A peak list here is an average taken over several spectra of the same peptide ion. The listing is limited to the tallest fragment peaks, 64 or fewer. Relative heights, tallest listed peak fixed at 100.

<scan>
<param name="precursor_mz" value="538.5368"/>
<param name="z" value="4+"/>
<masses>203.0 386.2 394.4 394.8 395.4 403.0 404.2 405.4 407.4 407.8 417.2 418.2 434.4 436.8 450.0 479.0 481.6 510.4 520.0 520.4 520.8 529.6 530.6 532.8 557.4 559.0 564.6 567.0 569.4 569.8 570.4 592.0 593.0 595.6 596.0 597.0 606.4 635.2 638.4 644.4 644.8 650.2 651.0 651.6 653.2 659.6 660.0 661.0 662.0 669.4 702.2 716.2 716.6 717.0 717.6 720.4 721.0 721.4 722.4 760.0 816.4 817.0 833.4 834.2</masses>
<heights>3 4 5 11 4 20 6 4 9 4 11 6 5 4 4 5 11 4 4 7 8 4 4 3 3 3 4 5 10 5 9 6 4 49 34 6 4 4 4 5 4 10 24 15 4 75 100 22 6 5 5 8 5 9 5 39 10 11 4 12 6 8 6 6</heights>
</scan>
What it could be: {"SDLEM(+15.99)QIEGLKEELIFLK": "99%"}
Intensity explained: 34%
Bond coverage: 6 of 17
Residues the ladder does not order: S1-Q6, G9-E13, F16-K18
Marked peaks: {"407.4": "y(3)", "520.4": "y(4)", "595.6": "y(10) 2+", "660.0": "y(11) 2+", "716.6": "y(12) 2+", "720.4": "b(6)", "833.4": "b(7)", "760.0": "b(13) 2+", "417.2": "a(4) or b(7) 2+"}

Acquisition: Derived from Danio rerio. Peptide fragmentation: CID. The fragment scans are low resolution (about ±0.5 m/z).